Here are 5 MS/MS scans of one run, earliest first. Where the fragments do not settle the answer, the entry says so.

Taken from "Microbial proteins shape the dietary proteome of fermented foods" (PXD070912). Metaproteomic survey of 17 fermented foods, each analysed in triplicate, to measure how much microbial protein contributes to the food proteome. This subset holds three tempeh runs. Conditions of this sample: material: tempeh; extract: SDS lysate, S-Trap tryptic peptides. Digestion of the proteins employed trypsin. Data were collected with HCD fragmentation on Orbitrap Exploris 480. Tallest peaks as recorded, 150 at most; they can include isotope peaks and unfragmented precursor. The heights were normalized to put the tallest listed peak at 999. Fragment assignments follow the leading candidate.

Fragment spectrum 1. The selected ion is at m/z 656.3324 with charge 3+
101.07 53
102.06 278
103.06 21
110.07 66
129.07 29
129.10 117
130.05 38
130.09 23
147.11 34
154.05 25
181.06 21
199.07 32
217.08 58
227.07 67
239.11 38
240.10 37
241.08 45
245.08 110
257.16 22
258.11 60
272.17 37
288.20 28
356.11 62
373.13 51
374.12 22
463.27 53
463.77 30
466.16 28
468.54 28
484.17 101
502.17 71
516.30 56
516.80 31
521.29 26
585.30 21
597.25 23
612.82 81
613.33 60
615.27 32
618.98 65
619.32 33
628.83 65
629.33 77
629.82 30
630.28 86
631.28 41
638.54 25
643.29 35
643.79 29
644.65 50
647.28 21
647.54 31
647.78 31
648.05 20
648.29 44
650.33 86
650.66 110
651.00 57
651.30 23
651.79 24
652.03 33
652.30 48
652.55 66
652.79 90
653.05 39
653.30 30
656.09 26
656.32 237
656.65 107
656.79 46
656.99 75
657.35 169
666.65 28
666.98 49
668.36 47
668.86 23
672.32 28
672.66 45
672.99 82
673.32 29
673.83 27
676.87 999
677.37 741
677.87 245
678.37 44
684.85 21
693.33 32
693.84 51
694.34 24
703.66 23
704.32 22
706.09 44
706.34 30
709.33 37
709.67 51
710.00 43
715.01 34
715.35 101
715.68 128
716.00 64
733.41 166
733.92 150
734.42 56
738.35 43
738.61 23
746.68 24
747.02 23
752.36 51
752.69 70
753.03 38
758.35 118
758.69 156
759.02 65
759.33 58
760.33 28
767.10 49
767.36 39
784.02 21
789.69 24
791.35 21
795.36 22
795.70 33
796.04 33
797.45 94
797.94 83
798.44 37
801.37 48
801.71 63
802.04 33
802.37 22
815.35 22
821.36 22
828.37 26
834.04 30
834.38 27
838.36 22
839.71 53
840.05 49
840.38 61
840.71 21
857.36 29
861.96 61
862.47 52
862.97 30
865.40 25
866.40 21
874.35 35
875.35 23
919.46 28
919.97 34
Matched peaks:
147.11,y1 +K
516.30,y9^2+
676.87,y12^2+ +PSH
733.41,y13^2+ +I
797.45,y14^2+ +Q
861.96,y15^2+ +E
919.46,y16^2+ +D
245.08,b2 +ED
374.12,b3 +E
502.17,b4 +Q
615.27,b5 +I
129.10,y1-H2O
130.09,y1-NH3
668.36,y12-NH3^2+
227.07,b2-H2O
356.11,b3-H2O
484.17,b4-H2O
597.25,b5-H2O
102.06,a1
217.08,a2
650.33,prec-H2O^3+
240.10,int EQ-H2O
258.11,int EQ
373.13,int DEQ
101.07,immonium Q
110.07,immonium H
103.06,a1 isotope
516.80,y9^2+ isotope
650.66,prec-H2O^3+ isotope
651.00,prec-H2O^3+ 2nd isotope
677.37,y12^2+ isotope
677.87,y12^2+ 2nd isotope
678.37,y12^2+ 3rd isotope
733.92,y13^2+ isotope
734.42,y13^2+ 2nd isotope
862.47,y15^2+ isotope
862.97,y15^2+ 2nd isotope
919.97,y16^2+ isotope
Assignment: EDEQIPSHPPRRPSHGK - 90%
Mass error: -0.8 ppm
Explained intensity: 46%
Neutral mass: 1965.975 Da

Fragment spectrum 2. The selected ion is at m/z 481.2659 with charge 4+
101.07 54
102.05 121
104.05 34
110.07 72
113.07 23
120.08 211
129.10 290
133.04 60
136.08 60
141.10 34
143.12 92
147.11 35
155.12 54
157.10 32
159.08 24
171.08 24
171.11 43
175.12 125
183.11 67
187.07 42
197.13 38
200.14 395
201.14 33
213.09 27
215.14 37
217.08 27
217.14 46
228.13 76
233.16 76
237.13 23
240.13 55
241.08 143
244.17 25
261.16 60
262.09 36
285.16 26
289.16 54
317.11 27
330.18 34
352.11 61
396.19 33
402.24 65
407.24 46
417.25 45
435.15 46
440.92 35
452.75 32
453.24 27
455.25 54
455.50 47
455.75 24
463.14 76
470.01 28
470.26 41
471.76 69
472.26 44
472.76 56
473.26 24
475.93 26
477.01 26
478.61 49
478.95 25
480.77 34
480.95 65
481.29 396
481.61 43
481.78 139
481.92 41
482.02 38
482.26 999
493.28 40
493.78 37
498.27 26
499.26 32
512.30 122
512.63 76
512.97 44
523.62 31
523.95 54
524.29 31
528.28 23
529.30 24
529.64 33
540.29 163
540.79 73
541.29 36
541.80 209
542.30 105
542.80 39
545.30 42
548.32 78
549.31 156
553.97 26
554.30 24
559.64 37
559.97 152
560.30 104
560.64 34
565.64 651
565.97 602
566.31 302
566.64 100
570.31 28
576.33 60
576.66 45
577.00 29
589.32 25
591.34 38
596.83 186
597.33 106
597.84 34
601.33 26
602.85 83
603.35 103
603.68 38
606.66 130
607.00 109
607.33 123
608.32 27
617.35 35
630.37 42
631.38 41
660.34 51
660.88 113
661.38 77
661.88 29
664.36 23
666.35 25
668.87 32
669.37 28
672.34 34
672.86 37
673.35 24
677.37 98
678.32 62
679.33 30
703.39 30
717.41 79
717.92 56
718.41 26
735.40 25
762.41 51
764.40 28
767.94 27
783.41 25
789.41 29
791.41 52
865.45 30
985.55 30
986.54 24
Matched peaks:
175.12,y1 +R
407.24,y7^2+
471.76,y8^2+ +E
540.29,y9^2+ +H
596.83,y10^2+ +L
660.88,y11^2+ +K
440.92,y11^3+
767.94,y13^2+ +TL
512.30,y13^3+
565.64,y14^3+ +C[Carbamidomethyl]
452.75,y15^4+ +I
228.13,b2 +NI
554.30,b14^3+
660.34,b11-NH3^2+
200.14,a2
477.01,prec-NH3^4+
102.05,immonium E
110.07,immonium H
133.04,immonium C(cam)
201.14,a2 isotope
472.26,y8^2+ isotope
512.63,y13^3+ isotope
512.97,y13^3+ 2nd isotope
540.79,y9^2+ isotope
541.29,y9^2+ 2nd isotope
565.97,y14^3+ isotope
566.31,y14^3+ 2nd isotope
566.64,y14^3+ 3rd isotope
597.33,y10^2+ isotope
597.84,y10^2+ 2nd isotope
661.38,y11^2+ isotope
661.88,y11^2+ 2nd isotope
Assignment: NIC[Carbamidomethyl]TLKLHENIARPSR - 99%
Mass error: +1.5 ppm
Explained intensity: 34%
Neutral mass: 1921.034 Da

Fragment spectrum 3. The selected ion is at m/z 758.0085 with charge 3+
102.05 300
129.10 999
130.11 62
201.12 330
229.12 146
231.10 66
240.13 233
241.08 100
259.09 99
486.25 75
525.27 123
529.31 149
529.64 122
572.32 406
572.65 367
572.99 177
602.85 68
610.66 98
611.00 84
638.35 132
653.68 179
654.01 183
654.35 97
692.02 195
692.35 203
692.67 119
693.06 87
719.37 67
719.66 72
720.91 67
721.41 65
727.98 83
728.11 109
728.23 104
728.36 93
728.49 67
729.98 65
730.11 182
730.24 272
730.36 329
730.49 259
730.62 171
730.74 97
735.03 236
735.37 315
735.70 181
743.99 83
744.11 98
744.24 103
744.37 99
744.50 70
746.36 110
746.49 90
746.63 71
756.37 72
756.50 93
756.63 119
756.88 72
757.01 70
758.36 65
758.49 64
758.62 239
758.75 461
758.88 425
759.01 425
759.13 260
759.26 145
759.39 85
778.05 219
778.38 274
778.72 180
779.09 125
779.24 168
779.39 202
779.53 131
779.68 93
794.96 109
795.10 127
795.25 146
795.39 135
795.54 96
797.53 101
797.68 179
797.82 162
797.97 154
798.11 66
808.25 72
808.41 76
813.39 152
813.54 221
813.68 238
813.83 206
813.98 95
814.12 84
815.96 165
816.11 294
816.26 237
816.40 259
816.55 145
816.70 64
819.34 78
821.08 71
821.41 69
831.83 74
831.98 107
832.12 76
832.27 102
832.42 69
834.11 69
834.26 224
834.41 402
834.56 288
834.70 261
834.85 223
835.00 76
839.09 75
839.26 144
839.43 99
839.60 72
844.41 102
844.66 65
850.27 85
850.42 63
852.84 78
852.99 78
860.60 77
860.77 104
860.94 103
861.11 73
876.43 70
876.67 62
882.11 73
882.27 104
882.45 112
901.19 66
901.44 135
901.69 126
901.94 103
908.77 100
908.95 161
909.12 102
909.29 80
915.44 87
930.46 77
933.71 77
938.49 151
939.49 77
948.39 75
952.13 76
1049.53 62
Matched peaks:
525.27,y5
638.35,y6 +L
938.49,y10
129.10,y1-H2O
1049.53,y11-H2O
819.34,b7-NH3
948.39,b8-NH3
102.05,immonium E
130.11,y1-H2O isotope
939.49,y10 isotope
Assignment: QGQHQQEEE[Dehydrated]EEGGSVLSGFSK - 10%; QGQHQQEEEE[Dehydrated]EGGSVLSGFSK - 10%; QGQHQQEEEEE[Dehydrated]GGSVLSGFSK - 10%
The site of the modification is ambiguous.
Neutral mass: 2271.004 Da

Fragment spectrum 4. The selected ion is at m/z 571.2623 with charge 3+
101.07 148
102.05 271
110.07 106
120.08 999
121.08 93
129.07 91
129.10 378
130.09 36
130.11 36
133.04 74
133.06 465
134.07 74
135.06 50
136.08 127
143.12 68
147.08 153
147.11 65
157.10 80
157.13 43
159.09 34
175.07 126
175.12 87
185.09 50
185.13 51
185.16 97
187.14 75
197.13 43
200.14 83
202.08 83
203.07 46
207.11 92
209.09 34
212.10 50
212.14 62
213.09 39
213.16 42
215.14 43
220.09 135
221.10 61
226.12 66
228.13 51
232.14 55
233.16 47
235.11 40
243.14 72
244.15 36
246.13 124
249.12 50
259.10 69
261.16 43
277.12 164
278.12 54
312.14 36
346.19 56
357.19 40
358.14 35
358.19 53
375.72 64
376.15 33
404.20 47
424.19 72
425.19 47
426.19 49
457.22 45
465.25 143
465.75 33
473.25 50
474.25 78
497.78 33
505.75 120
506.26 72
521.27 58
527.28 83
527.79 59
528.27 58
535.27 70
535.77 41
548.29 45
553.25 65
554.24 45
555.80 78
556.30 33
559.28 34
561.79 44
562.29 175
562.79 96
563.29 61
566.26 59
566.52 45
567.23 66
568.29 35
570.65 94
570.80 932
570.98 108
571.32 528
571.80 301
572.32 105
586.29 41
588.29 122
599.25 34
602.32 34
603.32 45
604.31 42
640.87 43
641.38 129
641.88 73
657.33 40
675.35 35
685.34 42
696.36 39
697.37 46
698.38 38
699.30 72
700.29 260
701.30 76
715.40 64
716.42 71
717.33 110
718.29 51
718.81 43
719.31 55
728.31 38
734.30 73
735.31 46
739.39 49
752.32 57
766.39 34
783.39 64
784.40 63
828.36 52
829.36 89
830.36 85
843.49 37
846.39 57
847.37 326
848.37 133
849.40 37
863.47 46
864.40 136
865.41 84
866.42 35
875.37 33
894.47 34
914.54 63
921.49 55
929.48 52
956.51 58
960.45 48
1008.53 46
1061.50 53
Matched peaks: none made
Assignment: unassigned
Neutral mass: 1710.765 Da

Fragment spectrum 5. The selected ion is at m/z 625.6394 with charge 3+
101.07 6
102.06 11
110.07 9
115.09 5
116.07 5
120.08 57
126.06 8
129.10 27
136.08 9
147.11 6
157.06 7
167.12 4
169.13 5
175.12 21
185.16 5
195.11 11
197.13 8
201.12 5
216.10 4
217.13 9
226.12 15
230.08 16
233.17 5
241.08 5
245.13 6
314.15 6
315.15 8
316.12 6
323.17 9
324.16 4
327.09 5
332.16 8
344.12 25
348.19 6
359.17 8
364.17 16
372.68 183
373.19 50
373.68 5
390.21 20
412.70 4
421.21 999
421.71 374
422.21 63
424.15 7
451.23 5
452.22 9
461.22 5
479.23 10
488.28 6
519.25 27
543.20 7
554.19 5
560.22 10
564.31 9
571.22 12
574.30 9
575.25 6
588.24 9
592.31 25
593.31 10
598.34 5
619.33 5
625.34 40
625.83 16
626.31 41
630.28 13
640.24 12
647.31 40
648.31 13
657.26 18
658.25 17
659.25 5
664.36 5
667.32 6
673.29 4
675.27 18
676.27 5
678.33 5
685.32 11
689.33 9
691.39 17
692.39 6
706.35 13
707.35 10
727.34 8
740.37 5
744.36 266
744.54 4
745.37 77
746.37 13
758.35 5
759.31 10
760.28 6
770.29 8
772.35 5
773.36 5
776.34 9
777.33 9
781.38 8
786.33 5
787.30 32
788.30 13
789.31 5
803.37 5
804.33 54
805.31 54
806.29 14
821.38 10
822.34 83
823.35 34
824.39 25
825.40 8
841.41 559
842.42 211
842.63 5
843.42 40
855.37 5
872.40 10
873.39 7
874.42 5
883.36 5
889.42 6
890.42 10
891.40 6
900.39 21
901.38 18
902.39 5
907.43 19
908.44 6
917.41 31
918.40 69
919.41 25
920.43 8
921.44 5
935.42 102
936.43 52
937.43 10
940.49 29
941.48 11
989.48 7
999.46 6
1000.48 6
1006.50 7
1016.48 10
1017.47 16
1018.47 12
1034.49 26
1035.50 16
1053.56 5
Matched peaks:
175.12,y1 +R
390.21,y3 +SQ
519.25,y4 +E
647.31,y5 +Q
744.36,y6 +P
372.68,y6^2+
841.41,y7 +P
421.21,y7^2+
940.49,y8 +V
1053.56,y9 +L
230.08,b2 +NN[Deamidated]
344.12,b3 +N
588.24,b5 +PF
675.27,b6 +S
822.34,b7 +F
935.42,b8 +L
1034.49,b9 +V
630.28,y5-NH3
315.15,y5-H2O^2+
727.34,y6-NH3
364.17,y6-NH3^2+
824.39,y7-NH3
412.70,y7-NH3^2+
592.31,y10-NH3^2+
327.09,b3-NH3
424.15,b4-NH3
571.22,b5-NH3
657.26,b6-H2O
658.25,b6-NH3
804.33,b7-H2O
805.31,b7-NH3
917.41,b8-H2O
918.40,b8-NH3
1016.48,b9-H2O
1017.47,b9-NH3
907.43,a8
1006.50,a9
167.12,int PP-CO
169.13,int VP-CO
195.11,int PP
197.13,int VP
216.10,int SQ
217.13,int PF-CO
226.12,int PQ
245.13,int PF
314.15,int PFS-H2O
323.17,int PPQ
332.16,int PFS
348.19,int SFL
359.17,int NPF
479.23,int PFSF
101.07,immonium Q
102.06,immonium E
120.08,immonium F
373.19,y6^2+ isotope
373.68,y6^2+ 2nd isotope
421.71,y7^2+ isotope
422.21,y7^2+ 2nd isotope
648.31,y5 isotope
659.25,b6-NH3 isotope
676.27,b6 isotope
745.37,y6 isotope
746.37,y6 2nd isotope
823.35,b7 isotope
825.40,y7-NH3 isotope
842.42,y7 isotope
843.42,y7 2nd isotope
908.44,a8 isotope
919.41,b8-NH3 isotope
936.43,b8 isotope
937.43,b8 2nd isotope
941.48,y8 isotope
1018.47,b9-NH3 isotope
1035.50,b9 isotope
Assignment: NN[Deamidated]NPFSFLVPPQESQR - 75%; N[Deamidated]NNPFSFLVPPQESQR - 20%
The site of the modification is ambiguous.
Neutral mass: 1873.896 Da